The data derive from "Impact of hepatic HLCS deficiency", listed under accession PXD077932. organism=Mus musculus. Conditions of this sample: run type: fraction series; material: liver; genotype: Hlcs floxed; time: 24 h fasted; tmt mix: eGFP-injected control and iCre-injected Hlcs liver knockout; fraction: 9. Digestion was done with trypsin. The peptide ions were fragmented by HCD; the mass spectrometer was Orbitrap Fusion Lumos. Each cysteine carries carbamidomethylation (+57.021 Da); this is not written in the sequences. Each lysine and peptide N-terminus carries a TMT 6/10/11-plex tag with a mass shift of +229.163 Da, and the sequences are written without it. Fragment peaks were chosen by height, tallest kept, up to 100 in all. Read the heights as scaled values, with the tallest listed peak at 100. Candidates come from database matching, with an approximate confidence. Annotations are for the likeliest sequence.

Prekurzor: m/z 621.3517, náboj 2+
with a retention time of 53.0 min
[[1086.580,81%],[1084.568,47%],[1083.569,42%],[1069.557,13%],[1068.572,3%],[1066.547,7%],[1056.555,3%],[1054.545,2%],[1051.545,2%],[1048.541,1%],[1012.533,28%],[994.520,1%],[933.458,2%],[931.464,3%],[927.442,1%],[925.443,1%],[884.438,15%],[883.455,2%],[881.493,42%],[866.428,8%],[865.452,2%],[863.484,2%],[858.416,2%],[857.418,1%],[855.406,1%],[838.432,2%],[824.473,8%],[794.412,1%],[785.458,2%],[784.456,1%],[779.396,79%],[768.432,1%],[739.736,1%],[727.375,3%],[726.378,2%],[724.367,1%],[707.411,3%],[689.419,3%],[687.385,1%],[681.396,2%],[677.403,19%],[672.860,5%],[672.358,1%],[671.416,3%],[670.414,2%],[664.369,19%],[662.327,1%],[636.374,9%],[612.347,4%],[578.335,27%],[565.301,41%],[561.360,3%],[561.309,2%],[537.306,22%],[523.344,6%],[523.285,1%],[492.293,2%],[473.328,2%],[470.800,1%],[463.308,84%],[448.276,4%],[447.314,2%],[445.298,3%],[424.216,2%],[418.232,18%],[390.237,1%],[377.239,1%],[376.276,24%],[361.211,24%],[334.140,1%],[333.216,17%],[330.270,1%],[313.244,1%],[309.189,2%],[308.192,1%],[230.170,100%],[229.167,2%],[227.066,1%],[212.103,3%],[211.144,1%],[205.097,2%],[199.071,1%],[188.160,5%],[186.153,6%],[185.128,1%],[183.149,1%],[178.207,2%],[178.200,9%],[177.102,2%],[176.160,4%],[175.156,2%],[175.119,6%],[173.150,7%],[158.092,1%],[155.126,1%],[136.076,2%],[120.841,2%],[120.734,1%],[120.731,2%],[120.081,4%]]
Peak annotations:
120.081: imm(F)
177.102: internal GF-CO
205.097: internal GF
230.170: intact tag
333.216: a1
361.211: b1
376.276: y1
390.237: a2
418.232: b2
445.298: y2-H2O
463.308: y2
537.306: a3
561.309: y3-NH3
565.301: b3
578.335: y3
612.347: parent-H2O^2
636.374: a4
664.369: b4
677.403: y4
779.396: b5
824.473: y5
838.432: a6
863.484: y6-H2O
866.428: b6
881.493: y6
ID: MGFVDSK (99%)
Calculated mass: 1240.6891 Da; Error: -0.2 ppm; Share of listed intensity explained: 59%; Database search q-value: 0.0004; From protein: Dipeptidyl peptidase 4 (Dpp4, P28843); Protein positions: 610-616; Protein's organism: Mus musculus
Likely also present: FAIQYGTGR, 2+, precursor 621.35. Ions: y1 175.119, b2 448.276, b3 561.360, b4 689.419, y7 794.412, y8 865.452